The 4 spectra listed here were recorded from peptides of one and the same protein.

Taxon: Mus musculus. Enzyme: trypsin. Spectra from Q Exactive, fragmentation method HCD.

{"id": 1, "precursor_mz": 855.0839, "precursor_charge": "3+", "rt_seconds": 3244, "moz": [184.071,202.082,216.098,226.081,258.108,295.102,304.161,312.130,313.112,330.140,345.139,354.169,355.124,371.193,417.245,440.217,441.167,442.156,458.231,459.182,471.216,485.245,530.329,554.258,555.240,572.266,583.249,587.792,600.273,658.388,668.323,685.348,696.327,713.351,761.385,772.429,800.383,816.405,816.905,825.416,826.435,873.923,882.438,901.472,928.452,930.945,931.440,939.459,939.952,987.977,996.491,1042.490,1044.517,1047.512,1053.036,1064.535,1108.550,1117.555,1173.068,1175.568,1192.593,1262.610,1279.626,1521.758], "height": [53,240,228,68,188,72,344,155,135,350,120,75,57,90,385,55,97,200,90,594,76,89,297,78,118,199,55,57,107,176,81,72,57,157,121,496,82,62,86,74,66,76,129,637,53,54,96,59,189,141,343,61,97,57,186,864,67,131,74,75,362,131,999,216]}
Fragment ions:
* 184.071 = b2-18
* 202.082 = b2
* 216.098 = int SQ
* 258.108 = int QE
* 304.161 = y2
* 312.130 = b3-18
* 313.112 = b3-17
* 330.140 = b3
* 345.139 = int SQE
* 371.193 = int QEI
* 417.245 = y3
* 442.156 = b4-17
* 459.182 = b4
* 471.216 = int LDNQ
* 485.245 = int NQK(gg)
* 530.329 = y4
* 554.258 = b5-18
* 555.240 = b5-17
* 572.266 = b5
* 587.792 = y9-18^2
* 600.273 = int DNQK(gg)
* 658.388 = y5
* 668.323 = b6-17
* 685.348 = b6
* 761.385 = y11^2
* 772.429 = y6
* 800.383 = b7
* 816.405 = y12-18^2
* 816.905 = y12-17^2
* 825.416 = y12^2
* 873.923 = y13-17^2
* 882.438 = y13^2
* 901.472 = y7
* 930.945 = y14-18^2
* 931.440 = y14-17^2
* 939.952 = y14^2
* 987.977 = y15-17^2
* 996.491 = y15^2
* 1044.517 = y16-17^2
* 1047.512 = y8-17
* 1053.036 = y16^2
* 1064.535 = y8
* 1108.550 = y17-18^2
* 1117.555 = y17^2
* 1173.068 = y18-17^2
* 1175.568 = y9-17
* 1192.593 = y9
* 1262.610 = y10-17
* 1279.626 = y10
* 1521.758 = y11
Putative peptide: NSQEILDNQK(gg)SQYENQLLER
How sure: firm, 99%

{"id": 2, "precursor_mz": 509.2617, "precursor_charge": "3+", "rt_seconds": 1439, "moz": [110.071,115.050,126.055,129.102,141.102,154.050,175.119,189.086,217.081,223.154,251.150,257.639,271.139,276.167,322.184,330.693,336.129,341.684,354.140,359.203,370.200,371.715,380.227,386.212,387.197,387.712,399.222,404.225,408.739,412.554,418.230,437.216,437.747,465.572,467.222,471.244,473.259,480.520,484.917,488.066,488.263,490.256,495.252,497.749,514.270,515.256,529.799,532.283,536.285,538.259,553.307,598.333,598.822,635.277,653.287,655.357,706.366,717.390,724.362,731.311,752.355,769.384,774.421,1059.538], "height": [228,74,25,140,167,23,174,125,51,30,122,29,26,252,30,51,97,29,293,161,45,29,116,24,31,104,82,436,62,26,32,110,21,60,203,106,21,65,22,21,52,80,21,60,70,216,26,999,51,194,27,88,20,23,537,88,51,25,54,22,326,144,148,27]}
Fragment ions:
* 110.071 = immonium H
* 175.119 = y1
* 189.086 = a2
* 217.081 = b2
* 223.154 = int HL-28
* 251.150 = int HL
* 257.639 = y4-18^2
* 276.167 = y2
* 322.184 = int HLA
* 336.129 = b3-18
* 354.140 = b3
* 386.212 = y3-18
* 387.197 = y3-17
* 387.712 = y5^2
* 399.222 = int LADV
* 404.225 = y3
* 437.216 = int HLAD
* 467.222 = b4
* 497.749 = b8^2
* 514.270 = y4-18
* 515.256 = y4-17
* 532.283 = y4
* 538.259 = b5
* 598.333 = int VK(gg)QQ
* 635.277 = b6-18
* 653.287 = b6
* 655.357 = y10^2
* 724.362 = a7
* 752.355 = b7
* 774.421 = y5
* 1059.538 = y8
Putative peptide: SEHLADVK(gg)QQTR
How sure: firm, 99%

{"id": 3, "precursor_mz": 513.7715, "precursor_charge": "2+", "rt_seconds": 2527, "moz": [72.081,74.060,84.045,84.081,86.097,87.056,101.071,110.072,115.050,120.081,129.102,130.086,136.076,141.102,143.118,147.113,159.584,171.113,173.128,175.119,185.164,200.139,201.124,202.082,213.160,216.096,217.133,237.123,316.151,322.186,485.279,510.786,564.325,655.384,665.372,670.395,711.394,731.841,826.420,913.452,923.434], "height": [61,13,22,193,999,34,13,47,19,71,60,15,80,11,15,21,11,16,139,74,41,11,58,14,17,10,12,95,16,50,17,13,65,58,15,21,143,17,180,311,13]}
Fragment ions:
* 86.097 = immonium L/I
* 120.081 = immonium F
* 173.128 = a2
* 175.119 = y1
* 201.124 = b2
* 316.151 = b3
* 322.186 = y2
* 564.325 = y3
* 711.394 = y4
* 826.420 = y5
* 913.452 = y6
Putative peptide: ISDFK(gg)FR
How sure: firm, 99%

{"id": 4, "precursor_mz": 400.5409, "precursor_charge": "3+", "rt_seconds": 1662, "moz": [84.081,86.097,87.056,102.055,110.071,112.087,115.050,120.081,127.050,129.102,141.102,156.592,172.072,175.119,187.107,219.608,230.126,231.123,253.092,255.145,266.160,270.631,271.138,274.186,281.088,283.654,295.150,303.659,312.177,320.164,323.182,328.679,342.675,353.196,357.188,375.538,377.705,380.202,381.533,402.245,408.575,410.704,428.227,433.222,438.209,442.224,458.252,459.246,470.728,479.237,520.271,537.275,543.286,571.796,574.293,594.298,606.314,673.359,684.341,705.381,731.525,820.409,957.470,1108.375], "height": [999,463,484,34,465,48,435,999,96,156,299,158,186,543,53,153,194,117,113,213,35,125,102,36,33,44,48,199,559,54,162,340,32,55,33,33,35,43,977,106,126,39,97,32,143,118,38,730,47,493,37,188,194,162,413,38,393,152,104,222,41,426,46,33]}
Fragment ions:
* 110.071 = immonium H
* 112.087 = immonium R-17
* 120.081 = immonium F
* 156.592 = y2^2
* 175.119 = y1
* 230.126 = y3^2
* 253.092 = int HD
* 295.150 = y2-17
* 303.659 = y4^2
* 312.177 = y2
* 353.196 = y5^2
* 380.202 = b2
* 410.704 = y6^2
* 442.224 = y3-17
* 459.246 = y3
* 470.728 = y7-17^2
* 479.237 = y7^2
* 594.298 = b4
* 606.314 = y4
* 705.381 = y5
* 820.409 = y6
* 957.470 = y7
Putative peptide: K(gg)HDVFFHR
How sure: firm, 99%

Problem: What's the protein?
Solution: Interferon-induced very large GTPase 1 (Gvin1, Q80SU7).